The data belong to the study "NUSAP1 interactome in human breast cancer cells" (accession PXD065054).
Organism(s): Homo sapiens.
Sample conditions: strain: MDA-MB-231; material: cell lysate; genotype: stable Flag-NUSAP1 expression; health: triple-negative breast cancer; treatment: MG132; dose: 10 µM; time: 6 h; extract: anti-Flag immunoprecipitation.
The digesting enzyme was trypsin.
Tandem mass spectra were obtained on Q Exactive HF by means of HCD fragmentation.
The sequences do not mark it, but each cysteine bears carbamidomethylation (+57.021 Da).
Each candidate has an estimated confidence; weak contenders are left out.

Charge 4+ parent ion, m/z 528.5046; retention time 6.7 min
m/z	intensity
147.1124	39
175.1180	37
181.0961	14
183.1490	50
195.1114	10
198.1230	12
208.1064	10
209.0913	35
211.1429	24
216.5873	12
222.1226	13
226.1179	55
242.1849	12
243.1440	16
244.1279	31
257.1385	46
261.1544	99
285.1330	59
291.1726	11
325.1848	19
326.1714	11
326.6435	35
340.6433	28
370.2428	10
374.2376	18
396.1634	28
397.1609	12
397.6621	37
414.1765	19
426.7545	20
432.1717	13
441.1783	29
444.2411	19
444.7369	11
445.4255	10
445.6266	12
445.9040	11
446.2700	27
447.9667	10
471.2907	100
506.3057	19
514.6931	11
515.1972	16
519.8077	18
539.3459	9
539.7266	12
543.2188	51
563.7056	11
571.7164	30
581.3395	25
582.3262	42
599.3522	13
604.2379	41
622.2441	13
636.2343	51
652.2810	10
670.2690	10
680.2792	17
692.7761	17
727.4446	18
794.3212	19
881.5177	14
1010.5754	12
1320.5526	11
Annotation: 147.1124: y(1) +K, 261.1544: y(2) +N, 374.2376: y(3) +I, 471.2907: y(4) +P, 599.3522: y(5) +Q, 727.4446: y(6) +K, 285.1330: b(2) +HF, 414.1765: b(3) +E, 543.2188: b(4) +E, 680.2792: b(5) +H, 340.6433: b(5)++, 794.3212: b(6) +N, 397.6621: b(6)++, 441.1783: b(7)++ +S, 514.6931: b(8)++ +M[Oxidation], 571.7164: b(9)++ +N, 636.2343: b(10)++ +E, 692.7761: b(11)++ +L, 243.1440: y(2)-H2O, 244.1279: y(2)-NH3, 582.3262: y(5)-NH3, 396.1634: b(3)-H2O, 432.1717: b(7)-H2O++, 1320.5526: b(11)-CH4SO, 257.1385: a(2), 652.2810: a(5), 183.1490: int. PI-CO, 198.1230: int. QP-CO, 211.1429: int. PI, 226.1179: int. QP, 242.1849: int. LK, 325.1848: int. PIN, 370.2428: int. LKQ
Ranking:
1. HFEEHNSM[Oxidation]NELKQPINK - firm, 99%
Modified residues: oxidation on M8
Theoretical neutral mass: 2109.9902 Da
Precursor mass error: -0.4 ppm
Precursor neutral mass: 2109.989 Da
Order taken from the database: H1-F2